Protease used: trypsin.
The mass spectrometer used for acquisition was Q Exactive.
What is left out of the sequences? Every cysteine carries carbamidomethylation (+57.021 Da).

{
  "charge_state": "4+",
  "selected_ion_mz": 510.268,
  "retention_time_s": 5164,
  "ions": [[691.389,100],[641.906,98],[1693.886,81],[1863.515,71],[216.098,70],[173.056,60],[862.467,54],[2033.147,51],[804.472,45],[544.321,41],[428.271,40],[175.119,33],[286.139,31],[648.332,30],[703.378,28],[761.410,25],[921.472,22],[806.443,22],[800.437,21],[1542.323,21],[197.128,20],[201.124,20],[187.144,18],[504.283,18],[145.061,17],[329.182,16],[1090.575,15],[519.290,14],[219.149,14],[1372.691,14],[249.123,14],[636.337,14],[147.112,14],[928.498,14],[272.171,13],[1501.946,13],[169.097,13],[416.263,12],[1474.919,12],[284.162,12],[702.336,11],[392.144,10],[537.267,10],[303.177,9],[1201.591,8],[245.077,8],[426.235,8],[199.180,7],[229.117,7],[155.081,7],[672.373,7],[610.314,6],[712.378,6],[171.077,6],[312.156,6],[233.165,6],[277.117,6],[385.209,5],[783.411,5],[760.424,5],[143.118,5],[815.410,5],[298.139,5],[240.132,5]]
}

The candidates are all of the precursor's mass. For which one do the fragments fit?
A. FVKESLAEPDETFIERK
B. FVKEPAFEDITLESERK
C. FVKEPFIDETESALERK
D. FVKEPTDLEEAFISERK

Choice B, FVKEPAFEDITLESERK. Looking at matched b and y ions, we get 2 for A, 9 for B, 2 for C and 4 for D.

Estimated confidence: very high, 99%
Ions assigned:
  147.112 y(1)
  519.290 y(4)
  648.332 y(5)
  761.410 y(6)
  862.467 y(7)
  1090.575 y(9)
  610.314 y(10)²⁺
  504.283 b(4)
  672.373 b(6)
  219.149 a(2)
Further peaks fit a co-eluting peptide: TNIFQIQR, 2+, precursor 510.28. Ions: y(1) 175.119, b(2) 216.098, y(2) 303.177, b(3) 329.182, y(3) 416.263, y(4) 544.321, y(5) 691.389, y(6) 804.472